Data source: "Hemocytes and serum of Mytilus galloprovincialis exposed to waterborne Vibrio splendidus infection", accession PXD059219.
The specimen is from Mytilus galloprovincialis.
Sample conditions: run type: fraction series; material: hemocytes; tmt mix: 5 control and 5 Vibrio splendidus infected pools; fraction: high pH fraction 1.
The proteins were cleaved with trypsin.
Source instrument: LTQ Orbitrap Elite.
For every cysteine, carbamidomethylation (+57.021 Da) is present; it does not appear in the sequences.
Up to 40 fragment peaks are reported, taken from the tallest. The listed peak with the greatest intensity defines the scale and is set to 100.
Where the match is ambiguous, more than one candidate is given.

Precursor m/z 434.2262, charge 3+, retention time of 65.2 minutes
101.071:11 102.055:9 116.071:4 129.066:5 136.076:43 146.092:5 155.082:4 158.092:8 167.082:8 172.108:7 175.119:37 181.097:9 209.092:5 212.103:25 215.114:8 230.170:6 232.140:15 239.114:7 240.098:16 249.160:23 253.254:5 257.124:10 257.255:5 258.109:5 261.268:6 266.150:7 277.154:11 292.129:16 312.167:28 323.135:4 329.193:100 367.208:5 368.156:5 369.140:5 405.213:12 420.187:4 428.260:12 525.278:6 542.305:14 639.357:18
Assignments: y3 (329.193), imm(Y) (136.076), y1 (175.119), y3-NH3 (312.167), internal PN (212.103), a2 (249.160), y6 (639.357), internal QE-H2O (240.098), internal YQ (292.129), y2 (232.140), y5 (542.305), b3 (405.213), y4 (428.260), b2 (277.154), imm(Q) (101.071), internal QQ (257.124), imm(E) (102.055), y1-NH3 (158.092), y2-NH3 (215.114), y5-NH3 (525.278), internal QE (258.109), internal YQQ (420.187), internal PG (155.082)
Best match: IYQQEPNVPGR
Posterior probability: 99%
Modified residues: none; Monoisotopic mass: 1299.6571 Da; Precursor mass error: -0.3 ppm; Explained intensity: 82%; Species: Mytilus galloprovincialis; Precursor neutral mass: 1299.657 Da